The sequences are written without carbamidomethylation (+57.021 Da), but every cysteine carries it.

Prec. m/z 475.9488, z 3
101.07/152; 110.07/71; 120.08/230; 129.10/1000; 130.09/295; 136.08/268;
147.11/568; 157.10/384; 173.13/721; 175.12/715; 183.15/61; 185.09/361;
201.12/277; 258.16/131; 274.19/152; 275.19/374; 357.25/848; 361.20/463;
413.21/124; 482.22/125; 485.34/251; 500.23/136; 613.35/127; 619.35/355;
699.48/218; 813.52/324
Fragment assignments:
y1-H2O+: 129.10
y1-NH3+: 130.09
y1+: 147.11
a2+: 157.10
internal SL-CO: 173.13
b2+: 185.09
internal SL: 201.12
y3+: 357.25
b4+: 413.21
b5-H2O+: 482.22
y4+: 485.34
b5+: 500.23
y6+: 699.48
y7+: 813.52
Likeliest peptide: PSLDSLNTLKPLK
Match probability: 99%
Next best: none close
Calculated monoisotopic mass: 1424.8239 Da
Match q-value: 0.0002
Protein: Aconitate hydratase (acnA-I, Q88L24)
Neutral mass: 1424.825 Da

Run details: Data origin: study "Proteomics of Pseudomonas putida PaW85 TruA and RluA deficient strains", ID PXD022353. Species: Pseudomonas putida KT2440. Sample details: strain: PaW85 (KT2440 isogenic); material: whole cells; genotype: wild type; medium: M9 glucose + casamino acids; time: mid-log phase. The proteins underwent trypsin digestion. Instrument: LTQ Orbitrap XL.